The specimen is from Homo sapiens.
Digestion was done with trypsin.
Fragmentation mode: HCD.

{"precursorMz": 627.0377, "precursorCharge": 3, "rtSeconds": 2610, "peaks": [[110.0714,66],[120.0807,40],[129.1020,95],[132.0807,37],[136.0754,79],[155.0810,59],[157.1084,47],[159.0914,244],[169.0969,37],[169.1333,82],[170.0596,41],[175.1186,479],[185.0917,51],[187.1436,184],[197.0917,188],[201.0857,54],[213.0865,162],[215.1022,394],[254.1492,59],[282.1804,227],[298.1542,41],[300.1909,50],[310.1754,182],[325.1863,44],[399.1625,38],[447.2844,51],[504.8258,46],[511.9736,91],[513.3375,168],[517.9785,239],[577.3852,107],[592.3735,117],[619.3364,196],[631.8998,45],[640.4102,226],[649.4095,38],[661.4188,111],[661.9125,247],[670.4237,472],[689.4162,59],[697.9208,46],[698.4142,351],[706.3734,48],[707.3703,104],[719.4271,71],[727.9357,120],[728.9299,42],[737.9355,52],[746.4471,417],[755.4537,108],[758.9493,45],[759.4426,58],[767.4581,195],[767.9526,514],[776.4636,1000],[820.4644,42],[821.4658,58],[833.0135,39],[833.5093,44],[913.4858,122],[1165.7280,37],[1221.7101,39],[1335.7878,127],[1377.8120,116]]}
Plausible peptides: {"[+42.0106]-ATIPDWKLQLLARRR": "99%"}
PTMs: acetylation on the N-terminus; Calculated mass: 1878.0952 Da; Share of listed intensity explained: 57%; Bonds covered: 7 of 14; Protein: Phostensin (PPP1R18, Q6NYC8); Location: 2-16; Taxon: Homo sapiens; Precursor neutral mass: 1878.091 Da; Order not shown by the fragments: A1-T2, L8-R14
Fragment annotation:
y1-18 157.1084
immonium W 159.0914
y1 175.1186
int PD-28 185.0917
b2-18 197.0917
int PD 213.0865
b2 215.1022
a3 300.1909
b3-18 310.1754
int PDW 399.1625
y8-17^2+ 504.8258
y8^2+ 513.3375
y12^3+ 517.9785
y9^2+ 577.3852
y10-17^2+ 661.9125
y10^2+ 670.4237
y11-17^2+ 719.4271
y11^2+ 727.9357
y12-18^2+ 767.4581
y12-17^2+ 767.9526
y12^2+ 776.4636
y13^2+ 833.0135
y13^2+ isotope 833.5093